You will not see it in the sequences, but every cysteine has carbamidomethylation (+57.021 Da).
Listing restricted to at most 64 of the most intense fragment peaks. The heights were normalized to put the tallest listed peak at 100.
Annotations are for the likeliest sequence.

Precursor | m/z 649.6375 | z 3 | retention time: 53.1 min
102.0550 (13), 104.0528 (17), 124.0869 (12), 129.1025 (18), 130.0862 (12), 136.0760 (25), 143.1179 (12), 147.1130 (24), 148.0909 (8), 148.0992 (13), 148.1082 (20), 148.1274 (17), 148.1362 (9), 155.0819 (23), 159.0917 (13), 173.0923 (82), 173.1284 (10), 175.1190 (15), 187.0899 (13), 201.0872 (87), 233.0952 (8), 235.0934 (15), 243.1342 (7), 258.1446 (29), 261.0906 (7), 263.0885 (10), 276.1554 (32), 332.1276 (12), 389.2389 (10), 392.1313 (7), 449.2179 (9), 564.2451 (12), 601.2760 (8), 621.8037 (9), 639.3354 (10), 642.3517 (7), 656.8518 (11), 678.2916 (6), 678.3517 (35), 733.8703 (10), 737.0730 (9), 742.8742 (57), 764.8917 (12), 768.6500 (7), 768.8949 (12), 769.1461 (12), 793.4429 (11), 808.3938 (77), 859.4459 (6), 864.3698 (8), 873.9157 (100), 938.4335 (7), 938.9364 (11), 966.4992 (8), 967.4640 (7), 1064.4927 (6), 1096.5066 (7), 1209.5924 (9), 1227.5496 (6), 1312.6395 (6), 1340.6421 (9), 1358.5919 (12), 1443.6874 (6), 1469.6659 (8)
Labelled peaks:
- 147.11: y_1 +K
- 276.16: y_2 +E
- 389.24: y_3 +I
- 639.34: y_5 +SY
- 621.80: y_10(2+)
- 678.35: y_11(2+) +L
- 742.87: y_12(2+) +E
- 808.39: y_13(2+) +M
- 873.92: y_14(2+) +M
- 938.43: y_15(2+) +E
- 201.09: b_2 +AE
- 332.13: b_3 +M
- 129.10: y_1-H2O
- 130.09: y_1-NH3
- 258.14: y_2-H2O
- 733.87: y_12-H2O(2+)
- 173.09: a_2
- 233.10: internal-EM-CO
- 235.09: internal-MM-CO
- 243.13: internal-EL
- 261.09: internal-EM
- 263.09: internal-MM
- 392.13: internal-EMM
- 102.06: E immonium
- 104.05: M immonium
- 136.08: Y immonium
- 938.94: y_15(2+) M+1
Peptide: AEMMELNDRFASYIEK (confidence 99%)
Molecular formula: C84H131N21O28S2; Calculated monoisotopic mass: 1945.8914 Da; Error: -0.4 ppm; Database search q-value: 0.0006; Protein: Glial fibrillary acidic protein (GFAP, P14136); Species: Homo sapiens; Measured neutral mass: 1945.891 Da; Order taken from the database: N7-A11, S12-Y13

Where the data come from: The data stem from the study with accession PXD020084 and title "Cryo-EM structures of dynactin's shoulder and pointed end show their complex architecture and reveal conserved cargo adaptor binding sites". This sample is of Homo sapiens origin. Sample conditions: run type: fraction series; material: purified dynactin complex from brain; treatment: BS3 crosslinking; dose: 1.5 mM BS3; time: 2 hours crosslinking at 4 °C; extract: strong cation exchange crosslink enrichment; fraction: SCX fractions 24-27. The digesting enzyme was trypsin. The measurements were made on Orbitrap Fusion Lumos.